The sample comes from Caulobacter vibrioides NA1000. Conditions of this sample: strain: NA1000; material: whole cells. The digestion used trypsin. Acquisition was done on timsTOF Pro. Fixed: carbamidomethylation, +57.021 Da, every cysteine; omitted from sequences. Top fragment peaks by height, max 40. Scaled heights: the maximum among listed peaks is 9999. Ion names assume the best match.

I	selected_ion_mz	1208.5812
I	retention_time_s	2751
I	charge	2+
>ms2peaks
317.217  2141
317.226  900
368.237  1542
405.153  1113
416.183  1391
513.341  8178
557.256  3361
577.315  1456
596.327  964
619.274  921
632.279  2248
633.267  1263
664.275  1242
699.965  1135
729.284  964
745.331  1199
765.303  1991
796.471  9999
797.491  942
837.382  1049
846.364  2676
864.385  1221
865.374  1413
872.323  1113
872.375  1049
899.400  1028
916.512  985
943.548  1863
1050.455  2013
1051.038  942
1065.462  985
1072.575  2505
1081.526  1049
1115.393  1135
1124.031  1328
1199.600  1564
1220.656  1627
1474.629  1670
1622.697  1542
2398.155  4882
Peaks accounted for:
* 317.217 = y3 +LGK
* 513.341 = y5 +PV
* 796.471 = y7 +PW
* 943.548 = y8 +F
* 1072.575 = y9 +E
* 632.279 = b7
* 864.385 = b9 +MT
* 1050.455 = b11 +AD
* 557.256 = b6-H2O
* 745.331 = b8-H2O
* 846.364 = b9-H2O
Suggested sequence: AVTSTDGMTADFFEFPWPVLGK
Match probability: 90%
Modified residues: none
Elemental formula: C113H162N24O33S
Bond coverage: 8 of 21
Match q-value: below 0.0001
From protein: GMP synthase [glutamine-hydrolyzing] (guaA, B8GVI7)
Protein positions: 469-490
Neutral mass: 2415.148 Da
Stretches of unproven order: A1-G7, M8-T9, A10-D11, P16-W17, P18-V19, L20-K22